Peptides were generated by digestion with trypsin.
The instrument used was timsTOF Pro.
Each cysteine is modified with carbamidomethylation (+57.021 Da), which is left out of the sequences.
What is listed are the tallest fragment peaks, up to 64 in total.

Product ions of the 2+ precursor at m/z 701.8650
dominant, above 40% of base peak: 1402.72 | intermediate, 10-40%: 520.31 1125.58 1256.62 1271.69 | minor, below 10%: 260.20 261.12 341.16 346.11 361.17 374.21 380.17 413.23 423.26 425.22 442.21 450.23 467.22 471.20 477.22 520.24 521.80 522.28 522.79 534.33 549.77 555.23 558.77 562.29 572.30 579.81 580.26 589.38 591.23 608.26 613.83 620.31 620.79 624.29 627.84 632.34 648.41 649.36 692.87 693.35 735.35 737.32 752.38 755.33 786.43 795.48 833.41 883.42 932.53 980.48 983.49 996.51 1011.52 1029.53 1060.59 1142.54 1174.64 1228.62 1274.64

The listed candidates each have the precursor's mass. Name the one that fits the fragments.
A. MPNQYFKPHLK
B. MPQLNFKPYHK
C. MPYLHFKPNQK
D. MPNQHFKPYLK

Option D.

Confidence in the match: 99%
Fragment matches: y(2) 260.20; internal PY 261.12; internal PYL 374.21; internal NQH 380.17; internal HFK 413.23; y(3) 423.26; b(4) 471.20; internal PNQH 477.22; y(4) 520.31; y(8)-NH3(2+) 522.28; y(8)-NH3(2+) isotope 522.79; a(5) 580.26; b(5)-NH3 591.23; b(5) 608.26; b(10)-NH3(2+) 620.31; internal PNQHF 624.29; y(10)-NH3(2+) 627.84; y(5) 648.41; precursor-H2O(2+) 692.87; precursor-NH3(2+) 693.35; b(6)-H2O 737.32; internal PNQHFK 752.38; b(6) 755.33; y(6) 795.48; b(7) 883.42; y(7) 932.53; b(8) 980.48; y(8) 1060.59; y(9) 1174.64; a(10) 1228.62; b(10) 1256.62; y(10) 1271.69; precursor 1402.72